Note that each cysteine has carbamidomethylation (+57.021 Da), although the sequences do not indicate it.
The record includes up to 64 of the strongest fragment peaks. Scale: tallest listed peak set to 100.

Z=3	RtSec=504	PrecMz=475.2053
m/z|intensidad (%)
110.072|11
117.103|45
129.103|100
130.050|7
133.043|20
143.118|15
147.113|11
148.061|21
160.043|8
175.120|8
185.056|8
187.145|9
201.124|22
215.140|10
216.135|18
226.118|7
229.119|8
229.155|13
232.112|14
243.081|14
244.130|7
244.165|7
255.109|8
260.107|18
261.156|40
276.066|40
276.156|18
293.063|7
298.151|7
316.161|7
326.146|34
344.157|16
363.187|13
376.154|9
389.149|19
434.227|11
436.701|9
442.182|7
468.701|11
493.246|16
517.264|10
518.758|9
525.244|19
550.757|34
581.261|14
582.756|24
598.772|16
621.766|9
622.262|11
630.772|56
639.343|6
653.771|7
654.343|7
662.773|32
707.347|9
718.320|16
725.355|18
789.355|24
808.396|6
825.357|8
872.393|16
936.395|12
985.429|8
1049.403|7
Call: VCDLM[Oxidation]AHM[Oxidation]ASKE
Confidence: very strong, 99%
Theoretical neutral mass: 1422.5942 Da
Precursor mass error: -0.1 ppm
Backbone bonds with an ion: 11 of 11
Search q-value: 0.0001
Protein: Glyceraldehyde-3-phosphate dehydrogenase (gapdh, Q5XJ10)
Location: 322-333
Order not shown by the fragments: none
Peak assignments:
y_11-CH4SO^2+	630.772
y_10-CH4SO^2+	550.757
y_11^2+	662.773
y_7	789.355
y_10^2+	582.756
y_1	148.061
imm C(cam)	133.043
y_9^2+	525.244
internal CDL	389.149
y_2	276.156
b_2	260.107
y_7-CH4SO	725.355
y_8-CH4SO	872.393
y_6	718.320
y_9-CH4SO^2+	493.246
y_5	581.261
a_2	232.112
y_3	363.187
y_8	936.395
imm H	110.072
y_8^2+	468.701
y_4	434.227
y_5-CH4SO	517.264
y_8-CH4SO^2+	436.701
internal DLM[Oxidation]	376.154
y_11-H2O^2+	653.771
y_1-H2O	130.050
y_11^3+	442.182

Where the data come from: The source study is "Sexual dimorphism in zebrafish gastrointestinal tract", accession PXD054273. The sample originates from Danio rerio. Sample conditions: material: gastrointestinal tract. The protein sample was treated with trypsin for digestion. The mass spectrometer used was Q Exactive HF, with HCD as the fragmentation method.